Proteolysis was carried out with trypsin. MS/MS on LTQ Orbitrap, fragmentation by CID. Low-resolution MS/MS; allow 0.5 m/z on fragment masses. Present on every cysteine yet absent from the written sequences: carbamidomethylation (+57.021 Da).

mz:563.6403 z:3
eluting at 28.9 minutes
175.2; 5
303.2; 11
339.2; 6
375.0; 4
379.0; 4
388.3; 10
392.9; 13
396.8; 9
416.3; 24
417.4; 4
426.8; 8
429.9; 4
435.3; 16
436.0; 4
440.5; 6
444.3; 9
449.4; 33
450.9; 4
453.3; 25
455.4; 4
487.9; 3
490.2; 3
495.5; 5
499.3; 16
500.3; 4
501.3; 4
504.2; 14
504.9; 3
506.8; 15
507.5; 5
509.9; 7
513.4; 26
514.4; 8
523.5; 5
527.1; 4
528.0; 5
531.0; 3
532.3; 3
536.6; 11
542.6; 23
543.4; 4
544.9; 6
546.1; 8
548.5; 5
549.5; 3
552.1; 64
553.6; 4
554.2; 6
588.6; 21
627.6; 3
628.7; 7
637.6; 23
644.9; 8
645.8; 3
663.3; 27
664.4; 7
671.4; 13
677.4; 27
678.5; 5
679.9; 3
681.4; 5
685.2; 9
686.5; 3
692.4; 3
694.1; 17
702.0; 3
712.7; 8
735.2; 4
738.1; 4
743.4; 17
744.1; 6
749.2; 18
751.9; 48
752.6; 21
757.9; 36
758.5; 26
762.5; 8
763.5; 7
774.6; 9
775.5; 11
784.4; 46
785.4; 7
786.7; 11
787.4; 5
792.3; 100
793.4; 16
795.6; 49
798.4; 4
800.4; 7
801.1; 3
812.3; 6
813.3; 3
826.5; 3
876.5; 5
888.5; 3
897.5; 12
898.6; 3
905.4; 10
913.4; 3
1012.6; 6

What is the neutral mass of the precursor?
1687.899 Da = 3 × (m/z − 1.00728).

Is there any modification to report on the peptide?
Yes, it carries oxidation on M11.

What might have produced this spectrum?
- VSDKIQLLDNM(ox)LQR | 0.99

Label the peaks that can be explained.
y1 175.2; y2 303.2; y3 416.3; y5 677.4; y6 792.3; y6++ 396.8; y7 905.4; y7++ 453.3; y8++ 509.9; y12++ 751.9; y13++ 795.6; b6 671.4; b7 784.4; b7++ 392.9; b8 897.5; b8++ 449.4; b9 1012.6; b9++ 506.8; b11++ 637.6; b12++ 694.1; b13++ 757.9; y7-H2O++ 444.3; y3 isotope 417.4; y5 isotope 678.5; b7 isotope 785.4; y6 isotope 793.4; b8 isotope 898.6

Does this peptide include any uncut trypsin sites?
1 missed: after K4.